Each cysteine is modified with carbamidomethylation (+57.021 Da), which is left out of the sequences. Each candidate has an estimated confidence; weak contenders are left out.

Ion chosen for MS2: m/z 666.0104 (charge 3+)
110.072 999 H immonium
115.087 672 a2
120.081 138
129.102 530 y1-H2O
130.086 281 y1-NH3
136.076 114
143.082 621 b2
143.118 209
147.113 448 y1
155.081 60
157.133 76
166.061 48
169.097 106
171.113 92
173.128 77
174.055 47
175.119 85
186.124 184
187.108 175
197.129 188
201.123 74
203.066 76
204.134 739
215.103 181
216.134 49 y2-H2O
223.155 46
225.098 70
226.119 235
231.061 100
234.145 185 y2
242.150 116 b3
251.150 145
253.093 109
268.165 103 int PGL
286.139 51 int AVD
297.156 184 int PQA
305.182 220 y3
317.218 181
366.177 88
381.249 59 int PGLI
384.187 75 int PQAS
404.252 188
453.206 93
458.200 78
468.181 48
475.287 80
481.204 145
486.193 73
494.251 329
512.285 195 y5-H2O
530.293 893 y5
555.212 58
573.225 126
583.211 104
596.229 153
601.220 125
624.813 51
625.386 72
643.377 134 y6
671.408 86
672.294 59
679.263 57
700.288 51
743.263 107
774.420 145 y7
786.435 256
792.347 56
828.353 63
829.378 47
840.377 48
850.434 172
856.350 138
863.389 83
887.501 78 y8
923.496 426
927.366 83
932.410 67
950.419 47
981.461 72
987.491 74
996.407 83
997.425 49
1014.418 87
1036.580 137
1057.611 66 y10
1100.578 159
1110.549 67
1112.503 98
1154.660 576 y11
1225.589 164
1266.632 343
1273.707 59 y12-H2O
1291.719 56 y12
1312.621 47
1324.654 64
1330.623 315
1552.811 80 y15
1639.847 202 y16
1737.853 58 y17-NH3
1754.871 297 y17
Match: AAVDSSSSHPGLIMLPQASK - confident
PTMs: none
Elemental formula: C85H142N24O29S
Monoisotopic mass: 1995.0095 Da
Precursor mass error: -0.1 ppm
Matched intensity: 45%
Cleavages seen: 14 of 19
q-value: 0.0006
Precursor neutral mass: 1995.009 Da
Stretches of unproven order: G11-L12, P16-Q17

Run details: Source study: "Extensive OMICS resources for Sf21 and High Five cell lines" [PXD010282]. Species listed for the study: Spodoptera frugiperda and Trichoplusia ni. The sample: strain: Sf21; material: cells; extract: tryptic peptides, high pH reversed-phase prefractionated; method: MaxQuant Andromeda peak list, HCD FTMS. Protein digestion was performed with trypsin. Multiply charged fragments may be listed at their singly charged m/z, since the data were charge-deconvoluted.